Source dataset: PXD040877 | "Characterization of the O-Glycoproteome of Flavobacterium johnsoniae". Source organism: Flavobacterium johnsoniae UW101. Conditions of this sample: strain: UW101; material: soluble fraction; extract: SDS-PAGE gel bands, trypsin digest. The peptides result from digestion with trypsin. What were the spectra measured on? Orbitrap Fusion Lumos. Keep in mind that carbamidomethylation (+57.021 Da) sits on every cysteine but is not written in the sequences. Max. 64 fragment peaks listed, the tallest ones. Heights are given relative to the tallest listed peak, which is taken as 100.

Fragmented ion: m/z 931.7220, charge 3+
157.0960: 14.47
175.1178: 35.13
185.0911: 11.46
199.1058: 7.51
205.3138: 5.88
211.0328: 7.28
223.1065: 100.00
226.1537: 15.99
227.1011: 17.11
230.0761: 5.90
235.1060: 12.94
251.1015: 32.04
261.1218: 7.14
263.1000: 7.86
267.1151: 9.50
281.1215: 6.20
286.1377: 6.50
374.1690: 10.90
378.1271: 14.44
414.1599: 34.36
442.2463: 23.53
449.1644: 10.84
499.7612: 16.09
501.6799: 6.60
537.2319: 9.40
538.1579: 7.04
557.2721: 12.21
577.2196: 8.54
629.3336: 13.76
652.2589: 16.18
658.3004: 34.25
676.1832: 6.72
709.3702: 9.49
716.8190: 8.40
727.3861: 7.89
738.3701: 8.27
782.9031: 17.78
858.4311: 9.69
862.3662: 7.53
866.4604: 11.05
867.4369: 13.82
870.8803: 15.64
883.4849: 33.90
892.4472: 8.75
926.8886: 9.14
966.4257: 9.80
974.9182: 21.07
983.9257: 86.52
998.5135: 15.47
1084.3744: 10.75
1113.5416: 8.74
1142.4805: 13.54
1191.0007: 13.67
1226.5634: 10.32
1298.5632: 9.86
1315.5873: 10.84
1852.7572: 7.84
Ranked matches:
- SYYPSNDPEFYDSDDDKFYNRR, 90%
Mods: none
Molecular formula: C124H165N31O44
Monoisotopic mass: 2792.1627 Da
Mass error: -6.6 ppm
Explained intensity: 70%
Bonds covered: 9 of 21
Organism: Flavobacterium johnsoniae
Measured neutral mass: 2792.144 Da
Labelled peaks: y1 at 175.1178 | y6 at 883.4849 | y6²⁺ at 442.2463 | y7 at 998.5135 | y7²⁺ at 499.7612 | y8 at 1113.5416 | y8²⁺ at 557.2721 | y10 at 1315.5873 | y10²⁺ at 658.3004 | y13²⁺ at 870.8803 | y15²⁺ at 983.9257 | b2 at 251.1015 | b3 at 414.1599 | y5-NH3 at 738.3701 | y6-NH3 at 866.4604 | y10-NH3 at 1298.5632 | y13-NH3²⁺ at 862.3662 | y14-NH3 at 1852.7572 | y14-NH3²⁺ at 926.8886 | y15-H2O²⁺ at 974.9182 | a2 at 223.1065 | int PS-CO at 157.0960 | int PS at 185.0911 | int PE-CO at 199.1058 | int PE at 227.1011 | int ND at 230.0761 | int YP at 261.1218 | int PEF at 374.1690 | int PEFY at 537.2319 | int PEFYD at 652.2589